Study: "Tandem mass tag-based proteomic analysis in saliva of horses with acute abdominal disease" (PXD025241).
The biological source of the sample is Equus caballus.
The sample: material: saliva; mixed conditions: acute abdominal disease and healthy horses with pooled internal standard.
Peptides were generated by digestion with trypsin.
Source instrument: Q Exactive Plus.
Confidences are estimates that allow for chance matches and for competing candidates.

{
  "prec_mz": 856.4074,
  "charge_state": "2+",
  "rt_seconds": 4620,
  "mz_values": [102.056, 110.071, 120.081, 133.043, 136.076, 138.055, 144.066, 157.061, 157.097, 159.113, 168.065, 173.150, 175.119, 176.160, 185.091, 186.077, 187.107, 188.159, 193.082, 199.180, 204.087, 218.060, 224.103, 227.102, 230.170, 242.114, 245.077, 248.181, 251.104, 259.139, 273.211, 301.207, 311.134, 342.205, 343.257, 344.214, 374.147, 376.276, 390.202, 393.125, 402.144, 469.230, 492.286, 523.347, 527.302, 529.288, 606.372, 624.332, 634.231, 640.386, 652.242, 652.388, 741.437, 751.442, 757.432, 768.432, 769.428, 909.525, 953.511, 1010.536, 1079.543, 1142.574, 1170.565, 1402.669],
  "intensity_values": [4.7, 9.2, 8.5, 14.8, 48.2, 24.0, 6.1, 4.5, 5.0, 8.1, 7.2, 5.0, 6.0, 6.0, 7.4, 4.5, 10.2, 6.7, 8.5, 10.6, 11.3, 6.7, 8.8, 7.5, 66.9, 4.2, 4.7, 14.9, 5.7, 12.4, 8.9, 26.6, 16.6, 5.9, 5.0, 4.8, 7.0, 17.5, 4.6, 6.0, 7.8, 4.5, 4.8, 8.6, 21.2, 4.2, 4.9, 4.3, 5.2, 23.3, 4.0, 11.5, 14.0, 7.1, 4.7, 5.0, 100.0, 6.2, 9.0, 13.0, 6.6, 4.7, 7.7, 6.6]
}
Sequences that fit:
- [+229.1629]-APELEPSGC[+57.0215]YSVSS (prob. 99%)
Modifications: a TMT 6/10/11-plex tag on the N-terminus and carbamidomethylation on C9
Chemical formula: C70[13C]4H115N16[15N]O27S
Monoisotopic mass: 1710.7974 Da
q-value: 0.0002
Measured neutral mass: 1710.800 Da
Residues the ladder does not order: P2-E3, P6-S7, Y10-V12
Peak labels:
mz,ion
193.08,y2
301.21,b1
527.30,b3
640.39,b4
769.43,b5
953.51,b7
1010.54,b8
1170.57,b9
273.21,a1
741.44,a5
1142.57,a9
224.10,internal PSG-H2O
242.11,internal PSG
402.14,internal PSGC[+57.0215]
469.23,internal PELE
652.24,internal PSGC[+57.0215]YS
102.06,E immonium
133.04,C(cam) immonium
136.08,Y immonium
230.17,whole tag